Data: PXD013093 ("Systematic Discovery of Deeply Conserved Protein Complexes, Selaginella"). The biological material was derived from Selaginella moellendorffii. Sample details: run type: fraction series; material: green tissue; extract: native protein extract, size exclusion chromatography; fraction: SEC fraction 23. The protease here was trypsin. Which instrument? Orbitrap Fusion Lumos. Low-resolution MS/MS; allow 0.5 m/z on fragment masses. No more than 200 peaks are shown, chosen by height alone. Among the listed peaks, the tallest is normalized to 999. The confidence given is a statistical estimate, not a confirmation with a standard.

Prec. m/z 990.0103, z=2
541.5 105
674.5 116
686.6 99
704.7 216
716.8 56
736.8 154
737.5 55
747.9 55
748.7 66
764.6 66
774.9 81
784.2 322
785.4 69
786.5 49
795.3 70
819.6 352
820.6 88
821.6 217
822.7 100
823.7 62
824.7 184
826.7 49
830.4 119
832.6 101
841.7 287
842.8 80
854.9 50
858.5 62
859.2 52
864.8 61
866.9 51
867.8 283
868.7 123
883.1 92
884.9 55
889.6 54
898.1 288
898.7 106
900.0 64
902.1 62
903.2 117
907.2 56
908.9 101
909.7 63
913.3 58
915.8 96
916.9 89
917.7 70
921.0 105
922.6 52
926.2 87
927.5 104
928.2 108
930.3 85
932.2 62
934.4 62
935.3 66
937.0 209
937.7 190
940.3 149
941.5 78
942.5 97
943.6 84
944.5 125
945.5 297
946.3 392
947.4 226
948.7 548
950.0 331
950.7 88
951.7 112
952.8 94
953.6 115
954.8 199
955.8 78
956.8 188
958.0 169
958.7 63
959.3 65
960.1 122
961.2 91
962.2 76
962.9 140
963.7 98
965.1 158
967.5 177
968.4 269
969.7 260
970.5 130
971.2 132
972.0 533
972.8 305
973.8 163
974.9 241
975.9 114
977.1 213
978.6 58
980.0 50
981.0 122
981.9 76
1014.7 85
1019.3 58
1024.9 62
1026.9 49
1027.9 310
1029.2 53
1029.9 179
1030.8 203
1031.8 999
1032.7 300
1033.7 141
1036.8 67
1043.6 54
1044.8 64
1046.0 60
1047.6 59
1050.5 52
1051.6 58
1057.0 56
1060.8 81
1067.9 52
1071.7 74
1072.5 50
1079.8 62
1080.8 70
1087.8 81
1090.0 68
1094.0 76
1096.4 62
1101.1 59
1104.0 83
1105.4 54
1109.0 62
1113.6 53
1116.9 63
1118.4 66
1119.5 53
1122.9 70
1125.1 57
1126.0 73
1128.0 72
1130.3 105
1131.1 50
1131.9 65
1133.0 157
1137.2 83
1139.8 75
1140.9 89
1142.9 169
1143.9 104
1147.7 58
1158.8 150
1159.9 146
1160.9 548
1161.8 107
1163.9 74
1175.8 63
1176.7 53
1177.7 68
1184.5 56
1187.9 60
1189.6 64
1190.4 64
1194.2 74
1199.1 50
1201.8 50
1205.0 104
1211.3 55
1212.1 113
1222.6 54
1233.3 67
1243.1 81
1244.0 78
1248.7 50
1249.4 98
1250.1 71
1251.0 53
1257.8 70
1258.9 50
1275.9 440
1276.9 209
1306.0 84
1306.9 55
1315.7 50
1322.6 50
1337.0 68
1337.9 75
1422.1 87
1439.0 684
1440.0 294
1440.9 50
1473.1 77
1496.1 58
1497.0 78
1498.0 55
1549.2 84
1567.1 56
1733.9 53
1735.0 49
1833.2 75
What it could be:
* ALIDKYDEPIFNENAVK | 0.99
Modifications: none | Chemical formula: C90H139N21O29 | Monoisotopic mass: 1978.0048 Da | Error: +0.7 ppm | Explained intensity: 29% | Cleavages seen: 11 of 16 | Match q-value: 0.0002 | Observed mass: 1978.006 Da | Order taken from the database: P9-I10, N12-V16
Labelled peaks:
674.5 y6
821.6 y7
1031.8 y9
1160.9 y10
1275.9 y11
1439.0 y12
784.2 y13^2
841.7 y14^2
898.1 y15^2
954.8 y16^2
541.5 b5
704.7 b6
819.6 b7
948.7 b8
1158.8 b10
1306.0 b11
1833.2 b16
1014.7 y9-17
686.6 b6-18
1140.9 b10-18
820.6 b7 iso1
822.7 y7 iso1
1032.7 y9 iso1
1161.8 y10 iso1
1276.9 y11 iso1
1306.9 b11 iso1
1440.0 y12 iso1